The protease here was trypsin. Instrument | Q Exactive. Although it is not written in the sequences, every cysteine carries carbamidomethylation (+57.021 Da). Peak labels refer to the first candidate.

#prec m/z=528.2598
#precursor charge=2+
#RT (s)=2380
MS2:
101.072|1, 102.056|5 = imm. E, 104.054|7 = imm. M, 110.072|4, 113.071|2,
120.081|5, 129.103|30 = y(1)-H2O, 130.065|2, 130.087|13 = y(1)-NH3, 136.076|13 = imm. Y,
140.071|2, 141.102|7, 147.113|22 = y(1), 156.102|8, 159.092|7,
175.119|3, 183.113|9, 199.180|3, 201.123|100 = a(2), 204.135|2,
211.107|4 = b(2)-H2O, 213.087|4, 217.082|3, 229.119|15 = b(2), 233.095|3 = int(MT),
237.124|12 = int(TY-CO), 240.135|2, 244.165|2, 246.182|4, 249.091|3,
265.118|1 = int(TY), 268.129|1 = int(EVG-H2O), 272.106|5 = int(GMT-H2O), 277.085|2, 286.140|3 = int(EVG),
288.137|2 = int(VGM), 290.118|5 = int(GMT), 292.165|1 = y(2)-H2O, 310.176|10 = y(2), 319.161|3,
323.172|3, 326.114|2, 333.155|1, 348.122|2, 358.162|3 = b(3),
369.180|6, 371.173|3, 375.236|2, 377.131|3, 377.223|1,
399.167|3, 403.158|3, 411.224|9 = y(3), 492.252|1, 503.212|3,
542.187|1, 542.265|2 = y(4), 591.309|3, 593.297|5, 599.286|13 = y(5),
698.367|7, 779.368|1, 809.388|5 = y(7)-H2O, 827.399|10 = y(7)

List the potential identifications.
1) DIEVGMTYK [99%]

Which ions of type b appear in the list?
b2 and b3.